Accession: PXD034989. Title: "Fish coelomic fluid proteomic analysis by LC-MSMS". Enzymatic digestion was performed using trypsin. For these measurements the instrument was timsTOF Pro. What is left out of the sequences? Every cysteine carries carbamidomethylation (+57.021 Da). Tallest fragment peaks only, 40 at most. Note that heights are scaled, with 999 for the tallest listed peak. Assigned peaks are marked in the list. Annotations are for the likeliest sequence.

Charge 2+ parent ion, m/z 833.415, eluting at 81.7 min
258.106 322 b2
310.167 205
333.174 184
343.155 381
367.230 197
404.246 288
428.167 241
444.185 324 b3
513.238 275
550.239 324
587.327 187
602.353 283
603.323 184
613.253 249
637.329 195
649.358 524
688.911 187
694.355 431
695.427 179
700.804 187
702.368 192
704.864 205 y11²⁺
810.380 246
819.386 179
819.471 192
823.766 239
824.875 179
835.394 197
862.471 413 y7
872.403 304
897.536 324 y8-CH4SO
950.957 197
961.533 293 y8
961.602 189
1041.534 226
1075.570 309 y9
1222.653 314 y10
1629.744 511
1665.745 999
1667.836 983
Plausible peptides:
  EQWFNVNLDILM(ox)K	fair, 65%
  EQWFNVNIDILM(ox)K	speculative, 25%
Precursor neutral mass: 1664.815 Da